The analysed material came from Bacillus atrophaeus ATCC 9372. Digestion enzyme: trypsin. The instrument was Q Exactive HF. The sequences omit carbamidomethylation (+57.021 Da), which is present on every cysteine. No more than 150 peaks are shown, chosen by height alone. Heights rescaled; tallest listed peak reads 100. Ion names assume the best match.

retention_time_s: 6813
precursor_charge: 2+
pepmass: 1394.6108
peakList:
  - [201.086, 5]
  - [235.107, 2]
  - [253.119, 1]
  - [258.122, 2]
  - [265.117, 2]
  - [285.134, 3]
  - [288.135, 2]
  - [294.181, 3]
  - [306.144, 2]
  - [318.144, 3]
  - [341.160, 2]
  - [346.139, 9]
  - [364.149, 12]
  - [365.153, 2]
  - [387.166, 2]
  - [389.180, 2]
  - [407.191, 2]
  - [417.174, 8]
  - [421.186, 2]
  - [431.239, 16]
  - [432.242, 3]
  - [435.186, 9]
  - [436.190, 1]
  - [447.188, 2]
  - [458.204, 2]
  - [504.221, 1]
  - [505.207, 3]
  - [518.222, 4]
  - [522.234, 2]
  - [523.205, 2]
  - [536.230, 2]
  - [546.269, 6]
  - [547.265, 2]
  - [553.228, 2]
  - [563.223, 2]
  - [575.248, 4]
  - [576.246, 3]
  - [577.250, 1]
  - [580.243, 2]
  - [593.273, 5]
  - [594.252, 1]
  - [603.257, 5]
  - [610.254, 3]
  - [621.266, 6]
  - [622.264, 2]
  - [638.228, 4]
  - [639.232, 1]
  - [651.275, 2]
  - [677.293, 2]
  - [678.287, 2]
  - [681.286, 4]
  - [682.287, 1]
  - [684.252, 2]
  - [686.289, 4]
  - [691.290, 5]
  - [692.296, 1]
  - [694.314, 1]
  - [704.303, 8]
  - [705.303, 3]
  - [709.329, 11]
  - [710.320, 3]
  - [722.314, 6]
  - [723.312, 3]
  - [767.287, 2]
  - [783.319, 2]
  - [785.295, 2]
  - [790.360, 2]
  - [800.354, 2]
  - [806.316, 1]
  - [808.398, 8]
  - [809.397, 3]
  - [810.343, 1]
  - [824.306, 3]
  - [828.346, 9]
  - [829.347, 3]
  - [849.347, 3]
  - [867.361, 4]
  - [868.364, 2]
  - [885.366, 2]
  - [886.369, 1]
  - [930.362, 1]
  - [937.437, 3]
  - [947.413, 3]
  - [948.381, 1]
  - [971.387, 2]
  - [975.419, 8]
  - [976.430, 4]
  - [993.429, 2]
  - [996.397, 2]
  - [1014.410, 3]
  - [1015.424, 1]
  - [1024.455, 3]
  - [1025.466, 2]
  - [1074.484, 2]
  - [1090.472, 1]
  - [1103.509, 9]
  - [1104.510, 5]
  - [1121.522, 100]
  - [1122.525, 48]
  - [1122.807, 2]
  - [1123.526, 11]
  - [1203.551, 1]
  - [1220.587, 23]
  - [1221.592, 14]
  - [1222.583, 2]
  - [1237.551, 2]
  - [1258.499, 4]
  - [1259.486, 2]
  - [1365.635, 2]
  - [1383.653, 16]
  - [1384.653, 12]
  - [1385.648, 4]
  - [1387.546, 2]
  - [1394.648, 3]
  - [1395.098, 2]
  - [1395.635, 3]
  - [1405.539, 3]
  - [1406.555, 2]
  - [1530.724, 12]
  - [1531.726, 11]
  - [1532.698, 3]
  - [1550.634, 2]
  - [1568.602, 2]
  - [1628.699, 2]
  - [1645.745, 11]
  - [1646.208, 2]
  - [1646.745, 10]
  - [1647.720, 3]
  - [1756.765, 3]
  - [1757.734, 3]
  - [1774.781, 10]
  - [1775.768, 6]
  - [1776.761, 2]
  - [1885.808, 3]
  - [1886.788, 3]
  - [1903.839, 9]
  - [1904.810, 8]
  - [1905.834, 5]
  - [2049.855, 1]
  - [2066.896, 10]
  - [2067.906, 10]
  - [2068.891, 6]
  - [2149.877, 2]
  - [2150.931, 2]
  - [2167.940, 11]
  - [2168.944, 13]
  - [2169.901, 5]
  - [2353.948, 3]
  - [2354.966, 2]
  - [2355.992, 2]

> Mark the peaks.
b(2) 201.086
int AY 235.107
int AW 258.122
int TY 265.117
int HF 285.134
int WT 288.135
y(2) 294.181
int AYA 306.144
b(3)-H2O 346.139
b(3) 364.149
b(3) M+1 365.153
a(4) 407.191
b(4)-H2O 417.174
int YAW 421.186
y(3) 431.239
y(3) M+1 432.242
b(4) 435.186
b(4) M+1 436.190
int YAWT 522.234
int TYEE 523.205
y(4) 546.269
int YDHF 563.223
a(5) 593.273
b(5)-H2O 603.257
b(5) 621.266
b(5) M+1 622.264
int PSEVYD 691.290
int PSEVYD M+1 692.296
a(6) 694.314
b(6)-H2O 704.303
b(6)-H2O M+1 705.303
y(5) 709.329
b(6) 722.314
b(6) M+1 723.312
y(6) 808.398
y(6) M+1 809.397
b(7)-H2O 867.361
b(7)-H2O M+1 868.364
b(7) 885.366
b(7) M+1 886.369
y(7) 937.437
b(8)-H2O 996.397
b(8) 1014.410
y(8) 1024.455
y(8) M+1 1025.466
y(9)-H2O 1103.509
y(9)-H2O M+1 1104.510
y(9) 1121.522
y(9) M+1 1122.525
y(9) M+2 1123.526
y(10)-NH3 1203.551
y(10) 1220.587
y(10) M+1 1221.592
b(10) 1258.499
y(11)-H2O 1365.635
y(11) 1383.653
y(11) M+1 1384.653
y(11) M+2 1385.648
b(11)-H2O 1387.546
b(11) 1405.539
y(12) 1530.724
y(12) M+1 1531.726
b(12) 1568.602
y(13)-NH3 1628.699
y(13) 1645.745
y(13) M+1 1646.745
y(14)-H2O 1756.765
y(14) 1774.781
y(15)-H2O 1885.808
y(15)-NH3 1886.788
y(15) 1903.839
y(16) 2066.896
y(16) M+1 2067.906
y(17)-NH3 2150.931
y(17) 2167.940
y(17) M+1 2168.944

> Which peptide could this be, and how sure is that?
EAYAWTYEEDFYVPSEVYDHFK
Match confidence: 0.99
Could also be: none